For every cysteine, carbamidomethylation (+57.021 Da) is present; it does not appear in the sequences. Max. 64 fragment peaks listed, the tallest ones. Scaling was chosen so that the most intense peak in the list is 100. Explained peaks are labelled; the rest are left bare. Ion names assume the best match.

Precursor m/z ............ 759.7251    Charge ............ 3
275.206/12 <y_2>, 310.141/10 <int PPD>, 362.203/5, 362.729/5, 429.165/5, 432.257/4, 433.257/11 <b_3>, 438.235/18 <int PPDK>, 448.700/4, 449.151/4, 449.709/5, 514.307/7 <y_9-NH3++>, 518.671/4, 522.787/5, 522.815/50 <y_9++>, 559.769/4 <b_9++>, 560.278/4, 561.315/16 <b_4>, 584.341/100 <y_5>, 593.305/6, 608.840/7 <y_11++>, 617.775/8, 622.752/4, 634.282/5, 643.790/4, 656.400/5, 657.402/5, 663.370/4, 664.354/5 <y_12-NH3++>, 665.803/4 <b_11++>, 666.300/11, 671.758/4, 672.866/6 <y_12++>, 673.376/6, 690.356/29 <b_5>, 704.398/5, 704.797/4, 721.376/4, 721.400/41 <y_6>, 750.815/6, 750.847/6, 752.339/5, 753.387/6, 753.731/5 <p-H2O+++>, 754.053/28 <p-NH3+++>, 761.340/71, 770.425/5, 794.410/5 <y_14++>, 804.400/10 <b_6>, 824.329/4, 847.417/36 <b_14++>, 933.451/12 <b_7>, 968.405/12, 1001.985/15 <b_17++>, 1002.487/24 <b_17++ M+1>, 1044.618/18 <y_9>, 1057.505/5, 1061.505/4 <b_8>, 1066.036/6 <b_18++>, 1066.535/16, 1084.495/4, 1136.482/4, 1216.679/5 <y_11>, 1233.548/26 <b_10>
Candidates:
#1 RYIQENEQGDPLIHPPDKK - 0.50
#2 RYIQENEQGDPLLHPPDKK - 0.50
I/L variants: identical fragment masses.

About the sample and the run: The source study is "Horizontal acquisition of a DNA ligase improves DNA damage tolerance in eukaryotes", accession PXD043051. Taxonomy: Adineta vaga. The sample: material: whole animal soluble protein extract. Digestion was done with trypsin. Mass spectrometer: timsTOF Pro.